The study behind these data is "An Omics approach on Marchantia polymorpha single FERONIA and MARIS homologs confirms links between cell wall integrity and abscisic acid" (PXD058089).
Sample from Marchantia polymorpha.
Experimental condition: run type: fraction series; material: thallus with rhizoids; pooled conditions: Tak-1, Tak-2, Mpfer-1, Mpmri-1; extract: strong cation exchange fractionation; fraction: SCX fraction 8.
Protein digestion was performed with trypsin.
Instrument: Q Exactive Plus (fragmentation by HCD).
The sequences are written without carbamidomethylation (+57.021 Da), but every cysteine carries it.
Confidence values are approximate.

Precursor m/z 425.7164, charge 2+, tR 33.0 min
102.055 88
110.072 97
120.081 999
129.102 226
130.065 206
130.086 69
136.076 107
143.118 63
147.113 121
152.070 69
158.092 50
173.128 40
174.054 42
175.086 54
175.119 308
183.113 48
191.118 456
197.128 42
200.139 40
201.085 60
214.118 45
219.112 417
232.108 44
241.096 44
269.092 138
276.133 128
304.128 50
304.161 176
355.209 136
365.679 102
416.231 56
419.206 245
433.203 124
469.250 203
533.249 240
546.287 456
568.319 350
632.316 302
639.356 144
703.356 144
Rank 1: FAVNPM(+15.99)R
Reliability: secure
Runners-up: n/a
Modified residues: oxidation on M6; Calculated monoisotopic mass: 849.4167 Da; Error: +1.8 ppm; Bond coverage: 5 of 6; Precursor neutral mass: 849.418 Da
Assignments: immonium F at 120.081 | a2 at 191.118 | b2 at 219.112 | y5-64 at 568.319 | y1 at 175.119 | y5 at 632.316 | y3 at 419.206 | y4 at 533.249 | y4-64 at 469.250 | y6 at 703.356 | y6-64 at 639.356 | y3-64 at 355.209 | y1-17 at 158.092 | int(VN) at 214.118